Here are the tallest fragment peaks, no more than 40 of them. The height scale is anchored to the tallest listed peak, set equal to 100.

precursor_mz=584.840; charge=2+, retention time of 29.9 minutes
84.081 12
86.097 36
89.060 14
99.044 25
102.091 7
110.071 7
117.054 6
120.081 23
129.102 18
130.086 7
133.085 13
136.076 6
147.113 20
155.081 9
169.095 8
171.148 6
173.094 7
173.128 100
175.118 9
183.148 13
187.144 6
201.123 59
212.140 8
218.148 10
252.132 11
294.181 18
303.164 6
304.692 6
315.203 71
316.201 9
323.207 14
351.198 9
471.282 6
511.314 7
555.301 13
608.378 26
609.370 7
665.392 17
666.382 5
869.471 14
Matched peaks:
84.08	K-NH3 immonium
86.10	L/I immonium
120.08	F immonium
129.10	y1-H2O
130.09	y1-NH3
147.11	y1
155.08	int(GP)
169.10	int(PA)
173.13	a2
201.12	b2
218.15	y2
252.13	int(GPP)
294.18	int(PPV)
304.69	y6++
315.20	y3
511.31	y5
608.38	y6
665.39	y7
869.47	y9
Peptide candidates:
1) SLVGFGPPVPAK, probability 99%
Cleavages seen: 8 of 11
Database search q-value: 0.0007

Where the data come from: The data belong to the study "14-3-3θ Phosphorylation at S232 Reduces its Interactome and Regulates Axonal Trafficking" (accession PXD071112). This sample is of Mus musculus origin. Conditions of this sample: material: cerebral cortex; genotype: 14-3-3θ S232D knock-in; sex: male; time: 3 months of age; extract: anti-14-3-3θ immunoprecipitation. The sample was digested using trypsin. The fragmentation method was HCD, and the measurements were made on LTQ Orbitrap Velos.